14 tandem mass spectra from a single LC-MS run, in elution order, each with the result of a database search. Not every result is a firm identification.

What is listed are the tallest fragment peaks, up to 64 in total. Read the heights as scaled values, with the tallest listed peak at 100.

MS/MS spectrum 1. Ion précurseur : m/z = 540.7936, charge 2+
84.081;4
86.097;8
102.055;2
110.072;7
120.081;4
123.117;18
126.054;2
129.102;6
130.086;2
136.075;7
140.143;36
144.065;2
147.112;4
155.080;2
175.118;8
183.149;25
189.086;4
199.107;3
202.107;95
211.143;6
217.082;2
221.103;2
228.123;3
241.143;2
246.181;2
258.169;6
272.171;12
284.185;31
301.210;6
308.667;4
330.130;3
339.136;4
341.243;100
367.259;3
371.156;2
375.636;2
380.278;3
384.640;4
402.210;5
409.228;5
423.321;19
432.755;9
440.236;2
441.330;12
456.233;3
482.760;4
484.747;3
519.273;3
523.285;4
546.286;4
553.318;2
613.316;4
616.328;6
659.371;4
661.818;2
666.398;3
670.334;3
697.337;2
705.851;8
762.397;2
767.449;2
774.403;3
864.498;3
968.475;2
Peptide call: SEPTLLQHR (confidence 0.80)
What each peak is: 432.755 y7 2+ | 86.097 imm(L/I) | 175.118 y1 | 110.072 imm(H) | 189.086 a2 | 864.498 y7 | 666.398 y5 | 102.055 imm(E) | 217.082 b2 | 767.449 y6 | 440.236 y3 | 553.318 y4

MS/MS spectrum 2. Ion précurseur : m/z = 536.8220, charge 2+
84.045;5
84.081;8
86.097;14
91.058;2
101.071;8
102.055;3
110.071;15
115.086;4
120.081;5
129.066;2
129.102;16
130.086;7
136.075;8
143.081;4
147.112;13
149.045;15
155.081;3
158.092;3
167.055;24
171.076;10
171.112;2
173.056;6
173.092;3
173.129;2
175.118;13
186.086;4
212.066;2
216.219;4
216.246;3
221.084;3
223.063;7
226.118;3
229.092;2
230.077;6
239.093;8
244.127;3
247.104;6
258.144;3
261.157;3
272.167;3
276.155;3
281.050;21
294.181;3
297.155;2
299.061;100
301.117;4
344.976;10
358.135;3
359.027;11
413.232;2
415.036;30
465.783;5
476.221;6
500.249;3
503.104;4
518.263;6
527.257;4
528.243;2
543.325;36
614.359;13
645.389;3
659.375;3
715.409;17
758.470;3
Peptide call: AATALKD[Carbamidomethyl]VVK (confidence 0.30); else AATALK[Carbamidomethyl]DVVK (confidence 0.10)
The fragments leave the site open.
What each peak is for the first candidate: 129.102 y1-H2O | 86.097 imm(L/I) | 147.112 y1 | 84.081 imm(K-NH3) | 130.086 y1-NH3 | 465.783 y8 2+ | 115.086 a2 | 143.081 b2 | 244.127 b3 | 226.118 b3-H2O | 645.389 y5 | 758.470 y6 | 297.155 b4-H2O

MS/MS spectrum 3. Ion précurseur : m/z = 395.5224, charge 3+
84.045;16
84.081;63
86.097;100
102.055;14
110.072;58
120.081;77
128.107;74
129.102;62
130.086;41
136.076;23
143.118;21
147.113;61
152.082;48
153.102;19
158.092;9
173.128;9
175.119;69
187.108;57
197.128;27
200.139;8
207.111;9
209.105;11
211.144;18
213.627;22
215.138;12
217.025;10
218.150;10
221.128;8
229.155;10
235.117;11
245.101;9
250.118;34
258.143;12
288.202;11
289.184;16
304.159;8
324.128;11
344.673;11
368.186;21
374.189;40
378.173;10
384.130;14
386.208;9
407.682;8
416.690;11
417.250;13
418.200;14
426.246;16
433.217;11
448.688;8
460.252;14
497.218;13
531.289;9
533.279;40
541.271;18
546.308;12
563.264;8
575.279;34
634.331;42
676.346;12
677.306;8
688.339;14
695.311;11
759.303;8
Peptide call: [Acetyl]-HM[Oxidation]GLFDHAAK (confidence 0.85)
Elemental formula: C52H77N15O15S
Monoisotopic mass: 1183.5444 Da
Protein's organism: Mus musculus
Order taken from the database: H1-G3
What each peak is: 86.097 imm(L/I) | 120.081 imm(F) | 84.081 imm(K-NH3) | 129.102 y1-H2O | 147.113 y1 | 110.072 imm(H) | 152.082 a1 | 130.086 y1-NH3 | 374.189 precursor-CH4SO 3+ | 213.627 y4 2+ | 541.271 y5 | 426.246 y4 | 289.184 y3 | 384.130 b3 | 688.339 y6 | 497.218 b4 | 433.217 b4-CH4SO | 324.128 internal DHA | 695.311 b6-CH4SO | 344.673 y6 2+ | 218.150 y2 | 759.303 b6 | 200.139 y2-H2O | 448.688 b7 2+

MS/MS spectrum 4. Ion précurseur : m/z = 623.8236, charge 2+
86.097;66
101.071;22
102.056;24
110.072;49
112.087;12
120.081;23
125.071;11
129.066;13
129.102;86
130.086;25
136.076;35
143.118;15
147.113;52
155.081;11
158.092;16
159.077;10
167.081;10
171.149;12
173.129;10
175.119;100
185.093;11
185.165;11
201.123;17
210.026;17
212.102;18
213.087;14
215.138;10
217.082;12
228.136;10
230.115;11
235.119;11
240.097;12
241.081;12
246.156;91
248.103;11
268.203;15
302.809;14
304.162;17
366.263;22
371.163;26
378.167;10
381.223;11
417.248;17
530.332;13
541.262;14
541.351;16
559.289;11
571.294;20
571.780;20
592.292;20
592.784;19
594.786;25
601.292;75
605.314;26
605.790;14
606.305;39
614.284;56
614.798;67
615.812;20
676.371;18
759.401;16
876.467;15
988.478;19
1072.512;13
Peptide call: [Acetyl]-RGDTVATLSER (confidence 0.80)
What each peak is: 175.119 y1 | 86.097 imm(L/I) | 371.163 b3 | 605.314 y5 | 102.056 imm(E) | 571.294 b5 | 676.371 y6 | 304.162 y2 | 158.092 y1-NH3 | 876.467 y8 | 1072.512 b10 | 112.087 imm(R-NH3)

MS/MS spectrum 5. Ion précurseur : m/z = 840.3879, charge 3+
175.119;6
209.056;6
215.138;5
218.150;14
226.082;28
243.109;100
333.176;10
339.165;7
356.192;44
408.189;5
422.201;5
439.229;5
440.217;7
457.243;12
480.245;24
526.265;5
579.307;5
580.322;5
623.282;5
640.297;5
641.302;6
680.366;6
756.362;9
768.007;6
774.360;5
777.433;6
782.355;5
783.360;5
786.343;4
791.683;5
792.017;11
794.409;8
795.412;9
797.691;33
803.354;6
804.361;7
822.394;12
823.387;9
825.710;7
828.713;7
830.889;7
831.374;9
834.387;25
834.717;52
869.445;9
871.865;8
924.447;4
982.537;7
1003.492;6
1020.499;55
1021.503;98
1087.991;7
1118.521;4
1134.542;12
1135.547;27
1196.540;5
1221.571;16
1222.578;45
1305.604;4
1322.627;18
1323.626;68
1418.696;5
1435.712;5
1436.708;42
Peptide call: no reliable match

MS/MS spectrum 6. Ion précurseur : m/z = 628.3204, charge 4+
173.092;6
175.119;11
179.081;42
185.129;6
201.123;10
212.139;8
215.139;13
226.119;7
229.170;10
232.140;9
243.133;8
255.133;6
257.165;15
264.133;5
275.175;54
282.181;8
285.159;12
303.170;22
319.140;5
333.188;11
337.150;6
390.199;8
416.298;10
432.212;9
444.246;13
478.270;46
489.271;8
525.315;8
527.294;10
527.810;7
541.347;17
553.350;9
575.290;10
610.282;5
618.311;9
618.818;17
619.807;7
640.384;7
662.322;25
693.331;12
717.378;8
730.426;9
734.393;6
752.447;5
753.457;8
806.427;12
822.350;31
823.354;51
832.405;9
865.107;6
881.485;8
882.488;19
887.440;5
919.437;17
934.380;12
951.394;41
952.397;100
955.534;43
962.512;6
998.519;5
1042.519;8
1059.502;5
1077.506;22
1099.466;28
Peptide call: none found

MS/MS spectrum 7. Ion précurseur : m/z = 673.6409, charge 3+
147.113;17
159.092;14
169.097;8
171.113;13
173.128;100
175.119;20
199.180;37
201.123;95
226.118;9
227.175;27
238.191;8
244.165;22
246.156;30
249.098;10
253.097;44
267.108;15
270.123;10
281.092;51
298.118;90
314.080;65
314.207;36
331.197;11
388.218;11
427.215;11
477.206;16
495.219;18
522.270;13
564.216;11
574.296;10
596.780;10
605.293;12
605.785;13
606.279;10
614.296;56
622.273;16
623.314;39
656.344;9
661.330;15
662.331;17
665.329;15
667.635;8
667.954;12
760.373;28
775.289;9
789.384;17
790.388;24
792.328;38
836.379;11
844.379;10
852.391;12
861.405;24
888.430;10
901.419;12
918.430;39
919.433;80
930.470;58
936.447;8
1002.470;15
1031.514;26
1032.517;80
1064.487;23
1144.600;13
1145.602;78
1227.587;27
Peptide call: not identified

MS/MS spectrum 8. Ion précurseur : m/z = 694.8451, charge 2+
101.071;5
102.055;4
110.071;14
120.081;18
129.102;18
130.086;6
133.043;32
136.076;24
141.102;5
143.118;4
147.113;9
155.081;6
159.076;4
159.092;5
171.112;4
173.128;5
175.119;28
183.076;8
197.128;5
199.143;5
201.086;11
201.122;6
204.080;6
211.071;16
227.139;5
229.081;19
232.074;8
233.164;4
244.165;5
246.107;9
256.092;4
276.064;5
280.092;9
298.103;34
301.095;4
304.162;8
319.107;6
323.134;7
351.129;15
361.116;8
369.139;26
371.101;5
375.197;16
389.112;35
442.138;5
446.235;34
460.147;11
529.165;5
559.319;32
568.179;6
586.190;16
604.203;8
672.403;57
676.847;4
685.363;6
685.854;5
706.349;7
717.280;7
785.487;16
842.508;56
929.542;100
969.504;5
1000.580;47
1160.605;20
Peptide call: [Acetyl]-ADC[Carbamidomethyl]ASGILLAAER (confidence 0.85)
Elemental formula: C57H97N17O21S
Monoisotopic mass: 1387.6766 Da
Protein's organism: Mus musculus
Order taken from the database: A1-D2
What each peak is: 929.542 y9 | 672.403 y6 | 842.508 y8 | 1000.580 y10 | 389.112 b3 | 446.235 y4 | 133.043 imm(C(cam)) | 559.319 y5 | 175.119 y1 | 1160.605 y11 | 229.081 b2 | 785.487 y7 | 211.071 b2-H2O | 586.190 b6-H2O | 375.197 y3 | 460.147 b4 | 201.086 a2 | 361.116 a3 | 304.162 y2 | 604.203 b6 | 232.074 internal C[Carbamidomethyl]A | 717.280 b7 | 204.080 internal C[Carbamidomethyl]A-CO | 319.107 internal C[Carbamidomethyl]AS | 371.101 b3-H2O | 276.064 internal DC[Carbamidomethyl] | 442.138 b4-H2O | 529.165 b5-H2O | 143.118 internal GI-CO | 301.095 internal C[Carbamidomethyl]AS-H2O | 159.076 internal AS | 102.055 imm(E) | 171.112 internal GI

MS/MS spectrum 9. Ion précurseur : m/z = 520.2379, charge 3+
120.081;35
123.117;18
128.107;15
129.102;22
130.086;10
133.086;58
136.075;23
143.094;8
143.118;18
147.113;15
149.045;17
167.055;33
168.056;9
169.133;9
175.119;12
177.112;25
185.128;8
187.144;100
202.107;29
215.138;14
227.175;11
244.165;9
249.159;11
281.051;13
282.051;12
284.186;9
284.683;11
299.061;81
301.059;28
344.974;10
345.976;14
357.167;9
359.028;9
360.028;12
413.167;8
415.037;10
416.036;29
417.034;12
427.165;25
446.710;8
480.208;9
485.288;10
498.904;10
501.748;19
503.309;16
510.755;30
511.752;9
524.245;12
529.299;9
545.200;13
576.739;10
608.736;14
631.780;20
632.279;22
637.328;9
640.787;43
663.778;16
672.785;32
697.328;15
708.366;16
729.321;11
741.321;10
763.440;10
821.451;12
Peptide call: TLNDELEIIEGM[Oxidation]K with a calcium ion in place of two protons (+37.947 Da) (unlocalised) (confidence 0.40)
What each peak is: 187.144 a2 | 640.787 y11-CH4SO 2+ | 672.785 y11 2+ | 129.102 y1-H2O | 663.778 y11-H2O 2+ | 697.328 y12-CH4SO 2+ | 147.113 y1 | 215.138 b2 | 729.321 y12 2+ | 130.086 y1-NH3 | 498.904 precursor-CH4SO 3+ | 480.208 y4 | 529.299 y5-CH4SO

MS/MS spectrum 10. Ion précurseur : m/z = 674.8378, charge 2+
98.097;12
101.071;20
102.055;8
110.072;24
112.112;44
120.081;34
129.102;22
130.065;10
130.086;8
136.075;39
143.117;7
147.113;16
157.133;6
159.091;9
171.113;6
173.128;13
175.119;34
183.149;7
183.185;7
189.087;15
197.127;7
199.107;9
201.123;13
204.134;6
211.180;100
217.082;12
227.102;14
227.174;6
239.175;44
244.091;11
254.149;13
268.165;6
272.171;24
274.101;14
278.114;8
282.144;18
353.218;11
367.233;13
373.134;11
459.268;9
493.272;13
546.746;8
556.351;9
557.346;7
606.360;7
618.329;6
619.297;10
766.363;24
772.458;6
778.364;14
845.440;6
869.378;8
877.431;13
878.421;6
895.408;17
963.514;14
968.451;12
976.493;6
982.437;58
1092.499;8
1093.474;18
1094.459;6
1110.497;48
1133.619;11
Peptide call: [Delta:H(2)C(2)]-VLQSEFC[Carbamidomethyl]NAVR (confidence 0.60)
What each peak is: 211.180 a2 | 982.437 y8 | 1110.497 y9 | 239.175 b2 | 120.081 imm(F) | 175.119 y1 | 766.363 y6 | 101.071 imm(Q) | 1093.474 y9-NH3 | 895.408 y7 | 189.087 internal SE-CO | 367.233 b3 | 98.097 a1 | 217.082 internal SE | 619.297 y5 | 459.268 y4 | 546.746 y9-H2O 2+ | 102.055 imm(E) | 143.117 internal AV-CO | 171.113 internal AV

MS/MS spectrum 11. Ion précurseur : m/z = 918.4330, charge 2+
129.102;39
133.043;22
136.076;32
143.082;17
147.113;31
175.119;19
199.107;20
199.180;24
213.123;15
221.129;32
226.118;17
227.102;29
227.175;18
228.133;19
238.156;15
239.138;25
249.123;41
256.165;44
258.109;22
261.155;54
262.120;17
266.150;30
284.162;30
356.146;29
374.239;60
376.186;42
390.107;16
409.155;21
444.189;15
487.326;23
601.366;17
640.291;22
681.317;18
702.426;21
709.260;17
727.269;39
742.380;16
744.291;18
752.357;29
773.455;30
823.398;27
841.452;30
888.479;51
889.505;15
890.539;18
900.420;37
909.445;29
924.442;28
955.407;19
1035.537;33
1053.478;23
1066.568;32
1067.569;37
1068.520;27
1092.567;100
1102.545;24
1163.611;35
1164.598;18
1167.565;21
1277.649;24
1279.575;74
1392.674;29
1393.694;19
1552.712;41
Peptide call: [Acetyl]-QLC[Carbamidomethyl]DNAGFDATNILNK (confidence 0.65)
What each peak is: 1092.567 y10 | 374.239 y3 | 261.155 y2 | 888.479 y8 | 256.165 a2 | 1552.712 y14 | 129.102 y1-H2O | 727.269 b6-NH3 | 1163.611 y11 | 1035.537 y9 | 147.113 y1 | 266.150 b2-H2O | 773.455 y7 | 284.162 b2 | 909.445 precursor-H2O 2+ | 1392.674 y13 | 1277.649 y12 | 199.180 internal IL-CO | 487.326 y4 | 133.043 imm(C(cam)) | 702.426 y6 | 228.133 internal NI | 227.175 internal IL | 744.291 b6 | 601.366 y5 | 143.082 a1 | 390.107 internal C[Carbamidomethyl]DN | 444.189 b3

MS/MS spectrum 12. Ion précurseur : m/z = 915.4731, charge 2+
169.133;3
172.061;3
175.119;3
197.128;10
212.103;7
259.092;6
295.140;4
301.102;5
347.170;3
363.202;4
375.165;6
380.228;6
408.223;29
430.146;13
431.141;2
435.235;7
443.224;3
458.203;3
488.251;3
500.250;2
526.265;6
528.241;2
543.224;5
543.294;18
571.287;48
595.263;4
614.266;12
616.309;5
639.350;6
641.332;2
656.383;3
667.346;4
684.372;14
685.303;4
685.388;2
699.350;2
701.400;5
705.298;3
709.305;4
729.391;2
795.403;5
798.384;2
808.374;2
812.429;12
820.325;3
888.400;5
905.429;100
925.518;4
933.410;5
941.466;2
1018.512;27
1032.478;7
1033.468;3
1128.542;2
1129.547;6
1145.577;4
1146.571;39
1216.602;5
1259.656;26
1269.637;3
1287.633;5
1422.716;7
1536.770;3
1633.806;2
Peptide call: [Delta:H(2)C(2)]-LGPNYLQIPVNC[Carbamidomethyl]PYR (confidence 0.90)
Monoisotopic mass: 1828.9294 Da
Order taken from the database: L1-G2, P13-Y14
What each peak is: 905.429 y7 | 571.287 b5 | 1146.571 y9 | 408.223 b4 | 1018.512 y8 | 1259.656 y10 | 543.294 a5 | 684.372 b6 | 812.429 b7 | 197.128 b2 | 212.103 internal PN | 1422.716 y11 | 435.235 y3 | 375.165 internal PNY | 380.228 a4 | 1129.547 y9-NH3 | 616.309 internal PNYLQ | 888.400 y7-NH3 | 795.403 b7-NH3 | 925.518 b8 | 709.305 y5 | 595.263 y4 | 667.346 b6-NH3 | 1536.770 y12 | 169.133 a2 | 488.251 internal PNYL | 175.119 y1 | 808.374 y6 | 1633.806 y13 | 729.391 internal PNYLQI

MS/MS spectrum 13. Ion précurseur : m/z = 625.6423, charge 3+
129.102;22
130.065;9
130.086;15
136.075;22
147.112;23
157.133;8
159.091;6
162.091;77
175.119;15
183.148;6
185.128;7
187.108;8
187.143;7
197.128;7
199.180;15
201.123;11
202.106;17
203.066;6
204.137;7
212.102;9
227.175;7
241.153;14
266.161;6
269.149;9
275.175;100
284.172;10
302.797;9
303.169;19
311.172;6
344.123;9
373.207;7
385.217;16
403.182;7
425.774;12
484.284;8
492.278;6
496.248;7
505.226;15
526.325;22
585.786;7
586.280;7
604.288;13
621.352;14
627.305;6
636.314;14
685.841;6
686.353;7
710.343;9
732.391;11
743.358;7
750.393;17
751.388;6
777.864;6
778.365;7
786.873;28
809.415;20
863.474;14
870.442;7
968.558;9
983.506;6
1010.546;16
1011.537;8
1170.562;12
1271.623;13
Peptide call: [Delta:H(2)C(2)]-IYSDVTC[Carbamidomethyl]FLEHVTHK (confidence 0.80)
What each peak is: 275.175 a2 | 786.873 y13 2+ | 147.112 y1 | 129.102 y1-H2O | 136.075 imm(Y) | 303.169 b2 | 750.393 y6 | 385.217 y3 | 1010.546 y8 | 505.226 b4 | 130.086 y1-NH3 | 636.314 y10 2+ | 863.474 y7 | 621.352 y5 | 604.288 b5 | 1271.623 y10 | 1170.562 y9 | 201.123 internal VT | 732.391 y6-H2O | 284.172 y2 | 484.284 y4 | 743.358 y12 2+ | 778.365 y13-NH3 2+ | 403.182 internal SDVT | 586.280 b5-H2O | 585.786 y9 2+ | 311.172 y5 2+ | 627.305 y10-H2O 2+ | 777.864 y13-H2O 2+ | 203.066 internal SD | 266.161 y2-H2O | 685.841 y11 2+

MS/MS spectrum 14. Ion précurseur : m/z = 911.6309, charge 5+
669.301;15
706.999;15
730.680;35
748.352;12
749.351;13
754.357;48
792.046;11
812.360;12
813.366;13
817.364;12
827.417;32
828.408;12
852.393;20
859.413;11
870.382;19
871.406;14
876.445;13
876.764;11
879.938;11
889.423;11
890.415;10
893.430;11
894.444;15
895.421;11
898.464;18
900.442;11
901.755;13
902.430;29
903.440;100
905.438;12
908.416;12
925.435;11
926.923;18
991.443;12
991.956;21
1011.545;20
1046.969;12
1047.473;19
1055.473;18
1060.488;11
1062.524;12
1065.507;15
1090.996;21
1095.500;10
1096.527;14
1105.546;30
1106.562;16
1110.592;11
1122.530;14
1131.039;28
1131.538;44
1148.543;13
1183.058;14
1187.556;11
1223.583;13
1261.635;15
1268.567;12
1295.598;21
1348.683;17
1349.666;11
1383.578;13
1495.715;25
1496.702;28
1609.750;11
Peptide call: unassigned

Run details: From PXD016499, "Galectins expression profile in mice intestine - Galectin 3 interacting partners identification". The sample comes from Mus musculus. Digestion was done with trypsin. Precursors were fragmented using HCD.